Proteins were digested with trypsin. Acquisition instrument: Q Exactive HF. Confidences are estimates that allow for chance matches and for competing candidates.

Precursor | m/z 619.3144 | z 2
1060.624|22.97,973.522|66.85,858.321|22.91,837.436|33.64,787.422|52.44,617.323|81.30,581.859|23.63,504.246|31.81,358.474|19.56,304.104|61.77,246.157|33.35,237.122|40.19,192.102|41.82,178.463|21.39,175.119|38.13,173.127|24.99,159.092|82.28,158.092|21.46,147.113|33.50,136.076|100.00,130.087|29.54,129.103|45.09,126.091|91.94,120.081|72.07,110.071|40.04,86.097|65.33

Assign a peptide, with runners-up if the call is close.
{"YTWK(+42.01)LEEAR": 0.99}

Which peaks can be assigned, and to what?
{"y1": 175.119, "y2": 246.157, "y4": 504.246, "y5": 617.323, "y6": 787.422, "y7": 973.522, "y1-NH3": 158.092, "a2": 237.122, "imm(L/I)": 86.097, "imm(K(ac)-NH3)": 126.091, "imm(Y)": 136.076, "imm(W)": 159.092}